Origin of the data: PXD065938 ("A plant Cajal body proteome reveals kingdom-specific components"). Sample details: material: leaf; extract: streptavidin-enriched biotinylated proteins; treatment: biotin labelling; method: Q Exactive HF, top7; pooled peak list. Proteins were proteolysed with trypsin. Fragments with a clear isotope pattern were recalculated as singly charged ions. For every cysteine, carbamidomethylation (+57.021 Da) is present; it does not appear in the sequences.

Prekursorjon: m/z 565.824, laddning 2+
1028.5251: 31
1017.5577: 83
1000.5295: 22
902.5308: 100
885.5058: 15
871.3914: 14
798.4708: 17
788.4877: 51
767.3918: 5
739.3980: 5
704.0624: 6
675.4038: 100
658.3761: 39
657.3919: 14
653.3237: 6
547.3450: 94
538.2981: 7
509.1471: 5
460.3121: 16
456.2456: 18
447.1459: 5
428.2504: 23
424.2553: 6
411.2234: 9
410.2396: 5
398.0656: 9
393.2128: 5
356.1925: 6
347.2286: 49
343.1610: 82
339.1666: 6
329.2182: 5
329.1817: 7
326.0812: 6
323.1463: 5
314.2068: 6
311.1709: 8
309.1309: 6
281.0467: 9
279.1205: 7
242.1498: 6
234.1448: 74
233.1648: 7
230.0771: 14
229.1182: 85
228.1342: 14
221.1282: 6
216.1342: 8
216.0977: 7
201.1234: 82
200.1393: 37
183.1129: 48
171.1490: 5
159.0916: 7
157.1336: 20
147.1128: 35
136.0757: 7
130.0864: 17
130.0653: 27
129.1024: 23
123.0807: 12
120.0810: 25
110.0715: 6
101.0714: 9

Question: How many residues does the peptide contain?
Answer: A total of 10 residues.

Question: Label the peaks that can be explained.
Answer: y1 +K at 147.1128; y2 +S at 234.1448; y3 +L at 347.2286; y4 +L at 460.3121; y5 +S at 547.3450; y6 +Q at 675.4038; y7 +L at 788.4877; y8 +N at 902.5308; y9 +D at 1017.5577; b2 +LD at 229.1182; b3 +N at 343.1610; b4 +L at 456.2456; y1-H2O at 129.1024; y1-NH3 at 130.0864; y2-H2O at 216.1342; y3-H2O at 329.2182; y6-H2O at 657.3919; y6-NH3 at 658.3761; y8-NH3 at 885.5058; y9-NH3 at 1000.5295; b6-H2O at 653.3237; b7-NH3 at 767.3918; a2 at 201.1234; a4 at 428.2504; internal NL-CO at 200.1393; internal QS at 216.0977; internal NL at 228.1342; internal DN at 230.0771; internal LQ at 242.1498; internal LQS-H2O at 311.1709; internal SLL at 314.2068; internal LQS at 329.1817; internal NLQ at 356.1925; imm Q at 101.0714

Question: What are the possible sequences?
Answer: LDNLQSLLSK [99%]

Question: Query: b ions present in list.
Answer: b2, b3 and b4.

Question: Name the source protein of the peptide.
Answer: Syntaxin-51-like (LOC104234766, A0A1U7XJR0, Nicotiana sylvestris), residues 57 to 66 (other genes whose proteins hold it: 2).